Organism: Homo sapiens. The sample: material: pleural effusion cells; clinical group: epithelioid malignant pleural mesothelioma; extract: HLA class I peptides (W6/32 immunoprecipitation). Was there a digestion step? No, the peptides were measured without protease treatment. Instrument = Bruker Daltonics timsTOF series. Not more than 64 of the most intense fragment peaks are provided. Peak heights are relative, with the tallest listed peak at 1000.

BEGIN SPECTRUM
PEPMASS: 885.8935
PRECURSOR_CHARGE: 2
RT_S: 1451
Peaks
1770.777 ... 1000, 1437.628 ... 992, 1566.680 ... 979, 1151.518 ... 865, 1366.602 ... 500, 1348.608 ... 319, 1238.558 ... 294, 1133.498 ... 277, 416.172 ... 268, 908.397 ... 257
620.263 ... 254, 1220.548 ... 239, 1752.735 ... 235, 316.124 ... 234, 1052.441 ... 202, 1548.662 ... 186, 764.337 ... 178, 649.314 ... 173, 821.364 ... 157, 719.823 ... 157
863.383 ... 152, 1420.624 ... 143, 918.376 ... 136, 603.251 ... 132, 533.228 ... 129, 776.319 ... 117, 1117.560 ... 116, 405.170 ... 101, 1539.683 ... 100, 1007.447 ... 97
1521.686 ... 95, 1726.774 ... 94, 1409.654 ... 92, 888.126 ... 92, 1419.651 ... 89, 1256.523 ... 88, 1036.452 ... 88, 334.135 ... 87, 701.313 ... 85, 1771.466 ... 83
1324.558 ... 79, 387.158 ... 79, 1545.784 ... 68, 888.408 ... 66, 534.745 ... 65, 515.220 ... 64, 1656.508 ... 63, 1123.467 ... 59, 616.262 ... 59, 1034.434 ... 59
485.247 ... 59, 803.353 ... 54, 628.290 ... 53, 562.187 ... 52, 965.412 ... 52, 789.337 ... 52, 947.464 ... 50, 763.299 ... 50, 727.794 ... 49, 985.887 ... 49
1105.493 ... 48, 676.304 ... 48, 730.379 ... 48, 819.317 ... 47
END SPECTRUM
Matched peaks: {"y2": 334.135, "y3": 405.170, "y4": 533.228, "y5": 620.263, "y8": 863.383, "y10": 1007.447, "b5": 649.314, "b6": 764.337, "b7": 821.364, "b8": 908.397, "b9": 965.412, "b10": 1052.441, "b11": 1151.518, "b12": 1238.558, "b13": 1366.602, "b14": 1437.628, "b15": 1566.680, "y2-18": 316.124, "y3-18": 387.158, "y4-18": 515.220, "y5-17": 603.251, "y6-18": 701.313, "y7-17": 789.337, "b7-18": 803.353, "b10-18": 1034.434, "b11-18": 1133.498, "b12-18": 1220.548, "b13-18": 1348.608, "b14-18": 1419.651, "b14-17": 1420.624, "b15-18": 1548.662, "a14": 1409.654, "prec": 1770.777, "SQAE internal": 416.172}
What it could be: {"KEIDYDGSGSVSQAEW": "very strong, 99%"}
PTMs: none; Elemental formula: C76H111N19O30; Theoretical neutral mass: 1769.7744 Da; Explained intensity: 79%; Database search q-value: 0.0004; From protein: Diacylglycerol kinase alpha (DGKA, P23743); Species: Homo sapiens; Residues the ladder does not order: K1-Y5